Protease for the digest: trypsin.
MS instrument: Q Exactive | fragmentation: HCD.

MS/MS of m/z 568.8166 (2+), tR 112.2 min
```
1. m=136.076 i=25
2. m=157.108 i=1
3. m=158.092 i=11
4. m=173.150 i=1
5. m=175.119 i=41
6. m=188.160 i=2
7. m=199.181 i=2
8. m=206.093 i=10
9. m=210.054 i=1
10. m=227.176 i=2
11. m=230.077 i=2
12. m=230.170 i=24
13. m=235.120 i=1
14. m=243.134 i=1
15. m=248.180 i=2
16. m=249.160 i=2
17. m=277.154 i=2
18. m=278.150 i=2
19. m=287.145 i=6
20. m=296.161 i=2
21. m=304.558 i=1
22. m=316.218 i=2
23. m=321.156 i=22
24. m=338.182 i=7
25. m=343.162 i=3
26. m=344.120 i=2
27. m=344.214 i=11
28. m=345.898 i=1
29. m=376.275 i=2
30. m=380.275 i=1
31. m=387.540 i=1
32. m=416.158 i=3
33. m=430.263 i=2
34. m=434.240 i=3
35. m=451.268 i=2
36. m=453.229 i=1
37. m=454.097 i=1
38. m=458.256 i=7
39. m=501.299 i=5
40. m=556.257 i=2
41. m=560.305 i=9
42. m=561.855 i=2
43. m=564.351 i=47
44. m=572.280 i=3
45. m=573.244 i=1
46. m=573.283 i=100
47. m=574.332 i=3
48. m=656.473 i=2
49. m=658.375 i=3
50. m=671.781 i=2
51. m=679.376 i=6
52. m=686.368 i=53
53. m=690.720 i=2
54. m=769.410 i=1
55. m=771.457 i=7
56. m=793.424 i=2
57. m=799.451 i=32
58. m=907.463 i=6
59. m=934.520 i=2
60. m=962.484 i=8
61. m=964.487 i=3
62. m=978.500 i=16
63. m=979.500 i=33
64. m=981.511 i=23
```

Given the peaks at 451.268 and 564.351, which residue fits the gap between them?
A difference of 113.083 is observed; it matches leucine or isoleucine (L/I), residue mass 113.084.

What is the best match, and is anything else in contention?
[TMT6plex]-NNDLLYR (prob. 0.99)

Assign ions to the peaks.
| m/z | ion |
|---|---|
| 175.119 | y_1 +R |
| 338.182 | y_2 +Y |
| 451.268 | y_3 +L |
| 564.351 | y_4 +L |
| 679.376 | y_5 +D |
| 793.424 | y_6 +N |
| 344.214 | b_1 +[TMT6plex]-N |
| 458.256 | b_2 +N |
| 573.283 | b_3 +D |
| 686.368 | b_4 +L |
| 799.451 | b_5 +L |
| 157.108 | y_1-H2O |
| 158.092 | y_1-NH3 |
| 321.156 | y_2-NH3 |
| 434.240 | y_3-NH3 |
| 556.257 | b_3-NH3 |
| 316.218 | a_1 |
| 430.263 | a_2 |
| 658.375 | a_4 |
| 771.457 | a_5 |
| 560.305 | precursor-NH3++ |
| 199.181 | internal-LL-CO |
| 227.176 | internal-LL |
| 230.077 | internal-ND |
| 249.160 | internal-LY-CO |
| 277.154 | internal-LY |
| 343.162 | internal-NDL |
| 136.076 | Imm-Y |
| 230.170 | intact tag |